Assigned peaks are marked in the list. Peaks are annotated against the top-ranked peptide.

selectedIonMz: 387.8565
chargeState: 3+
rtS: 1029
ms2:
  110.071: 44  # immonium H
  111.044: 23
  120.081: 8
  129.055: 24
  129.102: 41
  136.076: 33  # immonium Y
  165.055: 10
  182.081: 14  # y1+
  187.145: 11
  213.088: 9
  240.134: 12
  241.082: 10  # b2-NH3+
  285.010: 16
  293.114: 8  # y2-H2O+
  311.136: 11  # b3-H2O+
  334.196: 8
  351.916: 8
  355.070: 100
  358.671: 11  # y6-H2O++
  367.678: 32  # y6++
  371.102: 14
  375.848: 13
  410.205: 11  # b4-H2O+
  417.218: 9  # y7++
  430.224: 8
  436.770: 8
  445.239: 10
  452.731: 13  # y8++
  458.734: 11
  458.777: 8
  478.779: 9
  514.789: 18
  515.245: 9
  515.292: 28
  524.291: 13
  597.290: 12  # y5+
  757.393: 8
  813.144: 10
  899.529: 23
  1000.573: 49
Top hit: QEAVHSAKEY
Certainty: near certain, 99%
Other contenders: none close
Modifications: none; Formula: C50H76N14O18; Share of listed intensity explained: 29%; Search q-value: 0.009; Protein match: NEDD4-binding protein 1 (N4BP1, O75113); Position in protein: 59-68; Protein's organism: Homo sapiens; Observed mass: 1160.548 Da; Residues whose order the peaks leave open: Q1-E2, S6-E9

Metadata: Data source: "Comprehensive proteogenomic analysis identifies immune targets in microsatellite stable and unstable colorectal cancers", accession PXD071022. The biological source of the sample is Homo sapiens. The sample: material: primary tumor tissue (colon); clinical group: colorectal signet ring cell carcinoma; extract: HLA class I peptides (W6/32 immunoprecipitation). No digest: the peptides were measured without adding a protease. Acquisition instrument: Orbitrap Ascend.